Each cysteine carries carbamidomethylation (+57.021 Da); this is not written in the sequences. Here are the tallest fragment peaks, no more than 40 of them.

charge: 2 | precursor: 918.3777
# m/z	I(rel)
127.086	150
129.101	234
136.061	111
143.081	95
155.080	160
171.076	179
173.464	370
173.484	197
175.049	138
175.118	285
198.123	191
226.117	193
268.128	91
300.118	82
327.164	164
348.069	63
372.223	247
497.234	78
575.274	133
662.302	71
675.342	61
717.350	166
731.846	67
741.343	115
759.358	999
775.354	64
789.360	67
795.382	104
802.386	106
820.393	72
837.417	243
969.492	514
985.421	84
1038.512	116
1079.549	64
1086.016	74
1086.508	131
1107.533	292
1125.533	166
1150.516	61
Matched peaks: 175.12 -> y1 +R; 575.27 -> y5; 662.30 -> y6 +S; 759.36 -> y7 +P; 969.49 -> y9 +PI; 741.34 -> y7-H2O; 1038.51 -> y10-H3PO4; 171.08 -> b2-H2O
ID: TSS[Phospho]KESS[Phospho]PIPSPTSDR
Confidence in the match: toss-up
Alternatives: TS[Phospho]SKESS[Phospho]PIPSPTSDR (long shot); T[Phospho]SSKESS[Phospho]PIPSPTSDR (long shot)
Localization is not certain.
Organism: Homo sapiens | Precursor neutral mass: 1834.741 Da

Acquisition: The sample was taken from Homo sapiens. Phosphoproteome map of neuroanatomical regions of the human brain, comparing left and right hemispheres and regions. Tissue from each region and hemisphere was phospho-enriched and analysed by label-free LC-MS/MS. Recorded for this sample: material: brain, frontal cortex; hemisphere: right; extract: TiO2 phosphopeptide enrichment. Digestion enzyme: trypsin. Peptides were fragmented with HCD and the spectra were recorded on Orbitrap Fusion.